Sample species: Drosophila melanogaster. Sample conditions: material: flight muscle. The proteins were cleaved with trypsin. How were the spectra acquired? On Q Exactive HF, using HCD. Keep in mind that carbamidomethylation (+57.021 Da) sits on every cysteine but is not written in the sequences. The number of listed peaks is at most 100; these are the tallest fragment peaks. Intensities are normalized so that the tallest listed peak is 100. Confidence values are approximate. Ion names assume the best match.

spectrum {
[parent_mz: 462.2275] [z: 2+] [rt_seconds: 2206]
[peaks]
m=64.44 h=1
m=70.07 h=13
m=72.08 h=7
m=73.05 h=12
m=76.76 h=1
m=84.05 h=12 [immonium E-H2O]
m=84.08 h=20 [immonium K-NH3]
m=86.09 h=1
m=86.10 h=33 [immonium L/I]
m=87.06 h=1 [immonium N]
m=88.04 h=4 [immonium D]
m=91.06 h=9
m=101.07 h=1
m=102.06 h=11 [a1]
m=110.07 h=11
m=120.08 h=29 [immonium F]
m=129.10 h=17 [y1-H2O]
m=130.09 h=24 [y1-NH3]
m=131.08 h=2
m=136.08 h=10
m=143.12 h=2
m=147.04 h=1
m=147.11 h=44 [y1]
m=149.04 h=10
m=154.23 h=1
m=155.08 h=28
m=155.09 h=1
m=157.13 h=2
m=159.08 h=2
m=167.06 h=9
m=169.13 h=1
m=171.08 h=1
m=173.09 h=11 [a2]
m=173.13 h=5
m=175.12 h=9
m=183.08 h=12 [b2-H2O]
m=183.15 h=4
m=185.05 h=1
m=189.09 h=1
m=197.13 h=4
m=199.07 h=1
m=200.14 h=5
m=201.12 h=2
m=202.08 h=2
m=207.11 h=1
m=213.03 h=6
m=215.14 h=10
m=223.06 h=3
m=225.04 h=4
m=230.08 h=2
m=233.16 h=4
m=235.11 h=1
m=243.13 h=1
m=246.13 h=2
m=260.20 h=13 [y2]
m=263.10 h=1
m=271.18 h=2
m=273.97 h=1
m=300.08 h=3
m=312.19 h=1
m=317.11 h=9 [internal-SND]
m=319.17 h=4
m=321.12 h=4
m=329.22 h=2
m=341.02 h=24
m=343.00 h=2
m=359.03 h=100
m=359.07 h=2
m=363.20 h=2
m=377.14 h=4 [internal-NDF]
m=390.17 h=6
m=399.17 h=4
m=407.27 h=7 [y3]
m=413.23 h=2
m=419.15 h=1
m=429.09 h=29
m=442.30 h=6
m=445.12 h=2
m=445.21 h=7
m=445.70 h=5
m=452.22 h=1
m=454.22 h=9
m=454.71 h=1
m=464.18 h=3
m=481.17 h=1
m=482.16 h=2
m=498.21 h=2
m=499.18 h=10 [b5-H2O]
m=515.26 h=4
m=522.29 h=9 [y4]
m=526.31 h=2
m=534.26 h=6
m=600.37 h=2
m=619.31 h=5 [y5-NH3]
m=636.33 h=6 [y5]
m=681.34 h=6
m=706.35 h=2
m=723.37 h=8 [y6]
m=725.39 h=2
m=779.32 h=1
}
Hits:
#1 EASNDFIK: 99%
Bond coverage: 6 of 7
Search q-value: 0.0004
Neutral mass: 922.440 Da
Order not fixed by the main ion series: E1-A2